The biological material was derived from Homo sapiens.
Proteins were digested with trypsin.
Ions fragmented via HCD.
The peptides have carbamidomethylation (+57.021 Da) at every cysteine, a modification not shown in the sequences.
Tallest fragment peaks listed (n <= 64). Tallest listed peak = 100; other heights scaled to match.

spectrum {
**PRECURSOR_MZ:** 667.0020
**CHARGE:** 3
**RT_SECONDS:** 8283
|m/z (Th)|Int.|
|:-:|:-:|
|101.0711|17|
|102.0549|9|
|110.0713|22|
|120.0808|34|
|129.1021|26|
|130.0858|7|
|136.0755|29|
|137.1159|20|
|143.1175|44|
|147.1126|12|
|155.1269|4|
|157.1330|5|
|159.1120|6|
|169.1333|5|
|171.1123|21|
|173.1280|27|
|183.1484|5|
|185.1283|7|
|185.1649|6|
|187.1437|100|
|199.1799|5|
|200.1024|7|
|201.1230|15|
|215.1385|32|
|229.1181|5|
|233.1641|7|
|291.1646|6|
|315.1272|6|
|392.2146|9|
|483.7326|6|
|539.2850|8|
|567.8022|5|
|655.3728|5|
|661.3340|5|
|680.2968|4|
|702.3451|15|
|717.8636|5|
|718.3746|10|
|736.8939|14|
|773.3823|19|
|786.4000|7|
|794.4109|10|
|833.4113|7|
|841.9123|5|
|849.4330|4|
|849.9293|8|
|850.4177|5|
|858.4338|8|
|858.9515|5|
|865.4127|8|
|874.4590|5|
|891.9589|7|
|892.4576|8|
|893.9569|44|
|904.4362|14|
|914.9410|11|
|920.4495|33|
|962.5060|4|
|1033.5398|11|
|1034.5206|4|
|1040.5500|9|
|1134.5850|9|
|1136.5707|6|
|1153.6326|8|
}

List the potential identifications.
AVEQHN[+0.9840]GKTIFAYFTGSK [99%]

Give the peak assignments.
101.0711 imm. Q, 102.0549 imm. E, 110.0713 imm. H, 120.0808 imm. F, 129.1021 y1-H2O, 130.0858 y1-NH3, 136.0755 imm. Y, 143.1175 a2, 147.1126 y1, 171.1123 b2, 187.1437 internal TI-CO, 201.1230 internal VE-CO, 215.1385 internal TI, 229.1181 internal VE, 291.1646 y3, 392.2146 y4, 483.7326 b9^2, 539.2850 y5, 567.8022 y10^2, 661.3340 p-NH3^3, 680.2968 b6, 702.3451 y6, 717.8636 y13^2, 773.3823 y7, 786.4000 y14^2, 841.9123 y15-NH3^2, 850.4177 y15^2, 865.4127 b8, 914.9410 y16^2, 920.4495 y8, 1033.5398 y9, 1134.5850 y10

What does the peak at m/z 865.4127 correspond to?
The ion b8 accounts for m/z 865.4127: the first 8 residues (AVEQHNGK), charge 1+.

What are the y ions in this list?
y1, y3, y4, y5, y6, y7, y8, y9, y10, y13, y14, y15 and y16.

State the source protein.
Thioredoxin domain-containing protein 17 (TXNDC17, Q9BRA2), residues 18 to 35.